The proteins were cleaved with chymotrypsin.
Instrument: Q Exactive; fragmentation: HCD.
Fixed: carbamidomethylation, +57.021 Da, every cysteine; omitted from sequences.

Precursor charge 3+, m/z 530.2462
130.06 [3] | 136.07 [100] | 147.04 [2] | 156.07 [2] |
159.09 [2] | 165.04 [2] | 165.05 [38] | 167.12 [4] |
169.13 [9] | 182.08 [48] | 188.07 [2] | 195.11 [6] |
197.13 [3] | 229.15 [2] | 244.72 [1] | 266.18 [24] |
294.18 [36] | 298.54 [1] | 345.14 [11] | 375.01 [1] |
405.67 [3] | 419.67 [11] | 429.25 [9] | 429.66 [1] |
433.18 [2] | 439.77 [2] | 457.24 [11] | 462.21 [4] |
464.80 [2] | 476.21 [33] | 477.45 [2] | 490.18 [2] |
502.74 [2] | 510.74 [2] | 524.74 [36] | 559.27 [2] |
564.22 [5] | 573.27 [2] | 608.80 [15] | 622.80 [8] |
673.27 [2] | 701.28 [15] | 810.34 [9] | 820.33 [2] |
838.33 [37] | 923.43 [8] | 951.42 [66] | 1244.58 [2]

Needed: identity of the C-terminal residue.
Tyrosine, Y.

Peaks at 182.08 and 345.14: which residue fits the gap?
The match is tyrosine (Y): gap 163.06, residue mass 163.06.

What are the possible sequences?
[-17.0265]-QSPHMHHLPPVYY - 99%

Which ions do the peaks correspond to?
m/z 136.07: Y immonium
m/z 167.12: internal PP-CO
m/z 169.13: internal PV-CO
m/z 182.08: y1
m/z 195.11: internal PP
m/z 197.13: internal PV
m/z 294.18: internal PPV
m/z 345.14: y2
m/z 419.67: b7^2
m/z 433.18: b4
m/z 457.24: internal PPVY
m/z 476.21: b8^2
m/z 524.74: b9^2
m/z 564.22: b5
m/z 573.27: b10^2
m/z 622.80: b11^2
m/z 701.28: b6
m/z 810.34: a7
m/z 820.33: b7-H2O
m/z 838.33: b7
m/z 923.43: a8
m/z 951.42: b8
m/z 1244.58: b11